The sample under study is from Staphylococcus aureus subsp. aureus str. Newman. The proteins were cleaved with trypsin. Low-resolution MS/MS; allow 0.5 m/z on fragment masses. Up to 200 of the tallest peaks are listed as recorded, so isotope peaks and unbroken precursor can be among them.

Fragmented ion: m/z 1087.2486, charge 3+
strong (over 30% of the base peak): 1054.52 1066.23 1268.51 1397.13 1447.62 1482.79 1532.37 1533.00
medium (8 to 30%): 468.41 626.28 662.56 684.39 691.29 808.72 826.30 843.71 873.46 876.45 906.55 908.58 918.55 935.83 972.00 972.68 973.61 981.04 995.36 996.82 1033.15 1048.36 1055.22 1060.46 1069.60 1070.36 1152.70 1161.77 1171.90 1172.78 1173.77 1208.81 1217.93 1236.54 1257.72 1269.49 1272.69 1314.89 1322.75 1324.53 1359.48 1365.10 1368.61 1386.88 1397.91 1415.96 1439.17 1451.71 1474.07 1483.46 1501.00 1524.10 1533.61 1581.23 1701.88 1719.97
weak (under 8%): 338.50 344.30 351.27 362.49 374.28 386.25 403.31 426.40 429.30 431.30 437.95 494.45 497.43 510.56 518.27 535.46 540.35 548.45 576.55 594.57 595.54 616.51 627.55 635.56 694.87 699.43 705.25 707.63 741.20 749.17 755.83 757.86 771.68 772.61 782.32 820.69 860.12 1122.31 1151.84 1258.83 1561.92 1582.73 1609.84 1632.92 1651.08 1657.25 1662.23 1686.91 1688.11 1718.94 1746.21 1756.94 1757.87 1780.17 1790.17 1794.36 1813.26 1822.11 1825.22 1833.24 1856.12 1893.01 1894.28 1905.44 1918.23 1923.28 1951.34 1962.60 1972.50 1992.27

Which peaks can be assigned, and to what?
y8 at 972.68, y10 +TV at 1172.78, y12 +DV at 1386.88, y16 at 1893.01, y17(2+) +V at 996.82, y21(2+) at 1217.93, y22(2+) +T at 1268.51, y23(2+) +L at 1324.53, y25(2+) +GS at 1397.13, y26(2+) +T at 1447.62, y27(2+) +A at 1482.79, y28(2+) +V at 1532.37, y29(2+) +P at 1581.23, y29(3+) at 1054.52, b5 at 468.41, b16 at 1609.84, b17 +K(+8.01) at 1746.21, b17(2+) at 873.46, b19(2+) +QD at 995.36, b25(2+) at 1322.75, y14-H2O at 1632.92, y24-H2O(2+) at 1359.48, b18-H2O at 1856.12, y24(2+) or y12-H2O at 1368.61, y8 13C at 973.61, y10 13C at 1173.77

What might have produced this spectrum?
VPVATGSLTELTVVLEK(+8.01)QDVTVEQVNEAM(+15.99)K(+8.01)
P(correct): 0.99